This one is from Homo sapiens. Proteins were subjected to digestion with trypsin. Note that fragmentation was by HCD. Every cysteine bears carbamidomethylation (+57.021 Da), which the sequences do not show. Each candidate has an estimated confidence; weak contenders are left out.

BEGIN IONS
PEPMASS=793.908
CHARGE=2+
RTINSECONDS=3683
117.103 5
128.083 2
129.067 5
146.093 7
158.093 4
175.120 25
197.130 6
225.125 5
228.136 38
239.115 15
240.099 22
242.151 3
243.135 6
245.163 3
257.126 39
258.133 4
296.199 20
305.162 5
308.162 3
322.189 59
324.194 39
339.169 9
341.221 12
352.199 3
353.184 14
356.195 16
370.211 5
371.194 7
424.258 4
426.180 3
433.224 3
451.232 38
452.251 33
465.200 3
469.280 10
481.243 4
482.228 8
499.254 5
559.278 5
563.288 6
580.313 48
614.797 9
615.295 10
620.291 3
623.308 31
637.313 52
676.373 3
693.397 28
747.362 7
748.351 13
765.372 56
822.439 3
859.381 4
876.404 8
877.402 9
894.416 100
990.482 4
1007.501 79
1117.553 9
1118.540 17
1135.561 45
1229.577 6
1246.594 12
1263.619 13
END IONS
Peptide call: (pyro)-QLVQQLEQWEFR 0.99
Intensity explained: 88%; Bond coverage: 10 of 11; Organism: Homo sapiens; Observed mass: 1585.801 Da
Labelled peaks: y1-NH3 158.093, y1 175.120, a2 197.130, b2 225.125, internal VQ 228.136, internal QL 242.151, internal LE 243.135, internal QQ 257.126, a3 296.199, y2-NH3 305.162, y2 322.189, b3 324.194, internal LVQ 341.221, internal QLE-H2O 353.184, internal VQQ 356.195, internal QQL 370.211, internal QLE 371.194, a4 424.258, y3-H2O 433.224, y3 451.232, b4 452.251, internal LVQQ 469.280, internal QQLE 499.254, y8-H2O++ 559.278, b5-NH3 563.288, b5 580.313, y4-NH3 620.291, y9-H2O++ 623.308, y4 637.313, b6-NH3 676.373, b6 693.397, y5-H2O 747.362, y5-NH3 748.351, y5 765.372, b7 822.439, y6-H2O 876.404, y6-H2O isotope 877.402, y6 894.416, y7-NH3 990.482, y7 1007.501, y8-H2O 1117.553, y8-NH3 1118.540, y8 1135.561, y9-NH3 1246.594, y9 1263.619